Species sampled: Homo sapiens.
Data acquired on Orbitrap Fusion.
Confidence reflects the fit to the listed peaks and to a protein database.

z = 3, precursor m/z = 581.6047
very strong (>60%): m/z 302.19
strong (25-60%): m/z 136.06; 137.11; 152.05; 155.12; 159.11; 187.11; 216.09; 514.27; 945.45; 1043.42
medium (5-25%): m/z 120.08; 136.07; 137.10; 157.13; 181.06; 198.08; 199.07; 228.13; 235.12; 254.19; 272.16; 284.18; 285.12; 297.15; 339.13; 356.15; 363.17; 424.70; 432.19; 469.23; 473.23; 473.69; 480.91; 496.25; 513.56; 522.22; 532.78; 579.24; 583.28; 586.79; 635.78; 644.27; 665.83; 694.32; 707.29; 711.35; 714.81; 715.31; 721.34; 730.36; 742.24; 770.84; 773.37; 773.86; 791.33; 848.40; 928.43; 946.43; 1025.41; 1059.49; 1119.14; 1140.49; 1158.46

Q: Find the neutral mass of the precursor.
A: Neutral mass = 3 × (m/z − 1.00728) = 1741.792 Da.

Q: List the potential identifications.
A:
- VSQSALNPHQS[Phospho]PDFK[Label:13C(6)15N(2)]	confident

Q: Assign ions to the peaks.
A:
- 120.08: Imm-F
- 137.11: y_1-H2O
- 155.12: y_1
- 159.11: a_2
- 187.11: b_2
- 198.08: internal-SQ-H2O
- 216.09: internal-SQ
- 228.13: internal-LN
- 235.12: internal-PH
- 272.16: internal-SAL
- 284.18: y_2-H2O
- 297.15: b_3-H2O
- 302.19: y_2
- 363.17: internal-PHQ
- 424.70: y_7-H3PO4²⁺
- 473.23: b_5
- 473.69: y_7²⁺
- 496.25: y_4-H2O
- 514.27: y_4
- 522.22: y_8²⁺
- 579.24: y_9²⁺
- 583.28: y_5-H3PO4
- 586.79: y_10-H3PO4²⁺
- 635.78: y_10²⁺
- 665.83: y_12-H3PO4²⁺
- 711.35: y_6-H3PO4
- 714.81: y_12²⁺
- 715.31: y_12²⁺ iso1
- 742.24: internal-PHQS[Phospho]PD
- 773.37: y_14-H3PO4²⁺
- 773.86: y_14-H3PO4²⁺ iso1
- 848.40: y_7-H3PO4
- 945.45: y_8-H3PO4
- 1025.41: y_8-H2O
- 1043.42: y_8
- 1059.49: y_9-H3PO4

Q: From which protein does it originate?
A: Mitogen-activated protein kinase kinase kinase 20 (MAP3K20, Q9NYL2), residues 717 to 731.

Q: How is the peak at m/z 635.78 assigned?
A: The peak at m/z 635.78 belongs to y_10²⁺, i.e. the last 10 residues (LNPHQSPDFK), charge 2+.